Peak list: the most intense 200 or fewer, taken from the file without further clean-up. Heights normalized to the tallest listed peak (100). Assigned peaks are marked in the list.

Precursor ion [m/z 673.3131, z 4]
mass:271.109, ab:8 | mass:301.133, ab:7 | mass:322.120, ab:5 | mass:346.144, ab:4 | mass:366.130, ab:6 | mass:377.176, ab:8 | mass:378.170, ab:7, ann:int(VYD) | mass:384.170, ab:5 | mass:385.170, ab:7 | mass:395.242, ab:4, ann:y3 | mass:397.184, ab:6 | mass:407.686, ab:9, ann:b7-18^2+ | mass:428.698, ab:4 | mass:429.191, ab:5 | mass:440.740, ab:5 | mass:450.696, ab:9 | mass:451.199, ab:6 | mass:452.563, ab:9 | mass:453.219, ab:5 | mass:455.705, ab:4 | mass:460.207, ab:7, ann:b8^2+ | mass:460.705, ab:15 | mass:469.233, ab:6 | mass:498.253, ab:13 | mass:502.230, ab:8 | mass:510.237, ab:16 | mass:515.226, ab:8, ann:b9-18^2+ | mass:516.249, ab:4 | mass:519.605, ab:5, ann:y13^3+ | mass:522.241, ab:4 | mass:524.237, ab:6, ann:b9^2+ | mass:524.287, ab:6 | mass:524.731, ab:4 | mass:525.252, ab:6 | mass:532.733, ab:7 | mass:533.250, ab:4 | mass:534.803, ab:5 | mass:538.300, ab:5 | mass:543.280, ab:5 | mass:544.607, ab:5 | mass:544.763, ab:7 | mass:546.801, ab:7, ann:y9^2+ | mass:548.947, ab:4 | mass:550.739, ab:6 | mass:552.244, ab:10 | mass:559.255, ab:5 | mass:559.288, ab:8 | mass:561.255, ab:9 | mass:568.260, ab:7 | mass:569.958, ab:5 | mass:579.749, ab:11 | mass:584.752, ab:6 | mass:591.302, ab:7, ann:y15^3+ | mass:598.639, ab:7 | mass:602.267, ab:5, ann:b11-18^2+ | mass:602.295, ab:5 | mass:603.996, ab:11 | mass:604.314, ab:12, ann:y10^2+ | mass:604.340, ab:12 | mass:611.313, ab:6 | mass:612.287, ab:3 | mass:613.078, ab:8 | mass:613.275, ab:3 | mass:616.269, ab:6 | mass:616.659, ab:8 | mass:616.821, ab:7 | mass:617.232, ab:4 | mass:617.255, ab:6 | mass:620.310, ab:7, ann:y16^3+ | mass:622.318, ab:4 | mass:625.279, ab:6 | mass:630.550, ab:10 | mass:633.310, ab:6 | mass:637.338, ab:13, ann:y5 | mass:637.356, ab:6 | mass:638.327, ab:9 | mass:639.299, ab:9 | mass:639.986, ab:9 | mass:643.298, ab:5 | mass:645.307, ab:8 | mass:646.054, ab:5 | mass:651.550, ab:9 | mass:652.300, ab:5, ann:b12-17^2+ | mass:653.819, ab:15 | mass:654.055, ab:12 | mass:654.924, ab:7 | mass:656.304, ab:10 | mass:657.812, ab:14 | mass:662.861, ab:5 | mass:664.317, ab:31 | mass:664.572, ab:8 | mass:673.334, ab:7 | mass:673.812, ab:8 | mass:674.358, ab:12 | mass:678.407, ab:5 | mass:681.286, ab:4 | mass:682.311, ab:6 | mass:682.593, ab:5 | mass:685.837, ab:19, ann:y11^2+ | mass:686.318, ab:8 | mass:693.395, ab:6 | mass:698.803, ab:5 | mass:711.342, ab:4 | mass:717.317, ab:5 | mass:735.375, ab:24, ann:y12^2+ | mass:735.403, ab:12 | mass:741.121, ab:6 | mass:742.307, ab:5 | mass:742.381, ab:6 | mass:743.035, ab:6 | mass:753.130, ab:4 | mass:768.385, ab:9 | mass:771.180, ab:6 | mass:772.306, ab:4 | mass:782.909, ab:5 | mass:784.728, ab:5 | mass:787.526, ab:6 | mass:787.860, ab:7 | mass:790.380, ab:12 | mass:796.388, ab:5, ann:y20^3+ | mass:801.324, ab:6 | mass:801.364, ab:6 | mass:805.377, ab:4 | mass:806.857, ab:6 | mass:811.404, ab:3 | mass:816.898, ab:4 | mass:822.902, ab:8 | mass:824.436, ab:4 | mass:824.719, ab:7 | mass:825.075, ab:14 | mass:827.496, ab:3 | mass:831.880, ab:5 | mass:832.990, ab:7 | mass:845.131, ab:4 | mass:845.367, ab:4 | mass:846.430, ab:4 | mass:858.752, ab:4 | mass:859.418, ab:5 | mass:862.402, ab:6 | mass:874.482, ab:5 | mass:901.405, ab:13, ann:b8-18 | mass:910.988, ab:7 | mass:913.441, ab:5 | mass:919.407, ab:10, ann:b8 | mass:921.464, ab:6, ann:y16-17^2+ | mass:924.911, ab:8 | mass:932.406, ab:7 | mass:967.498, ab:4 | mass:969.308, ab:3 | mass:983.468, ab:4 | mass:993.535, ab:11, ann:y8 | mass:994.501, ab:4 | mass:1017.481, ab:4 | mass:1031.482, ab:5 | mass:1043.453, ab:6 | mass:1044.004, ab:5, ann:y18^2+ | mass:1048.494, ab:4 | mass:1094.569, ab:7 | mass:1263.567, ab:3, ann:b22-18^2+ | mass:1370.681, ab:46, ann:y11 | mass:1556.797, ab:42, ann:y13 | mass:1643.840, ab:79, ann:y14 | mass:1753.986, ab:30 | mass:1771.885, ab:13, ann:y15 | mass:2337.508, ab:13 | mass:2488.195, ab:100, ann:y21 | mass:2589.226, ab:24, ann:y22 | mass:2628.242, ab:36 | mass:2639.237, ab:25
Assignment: TTTYHNNSQSSVYDVNNKNQTFK
Conf.: 0.99
Modified residues: none; Elemental formula: C114H172N34O42; Monoisotopic mass: 2689.2368 Da; Precursor mass error: -5.0 ppm; Share of listed intensity explained: 33%; Cleavages seen: 15 of 22; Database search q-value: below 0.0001; Observed mass: 2689.223 Da; Order not fixed by the main ion series: Y4-H5, N16-K18, N19-Q20, T21-K23

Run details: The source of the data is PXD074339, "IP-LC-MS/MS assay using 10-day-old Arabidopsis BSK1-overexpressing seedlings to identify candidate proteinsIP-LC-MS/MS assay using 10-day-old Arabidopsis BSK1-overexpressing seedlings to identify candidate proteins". Taxon: Arabidopsis thaliana. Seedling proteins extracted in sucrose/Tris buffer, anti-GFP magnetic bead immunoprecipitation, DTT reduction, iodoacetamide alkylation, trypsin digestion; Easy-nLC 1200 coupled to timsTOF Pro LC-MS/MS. Sample conditions: material: seedlings; time: 10 days; extract: anti-GFP immunoprecipitation. Enzyme used for proteolysis: trypsin. For these measurements the instrument was timsTOF Pro and fragmentation was done by CID.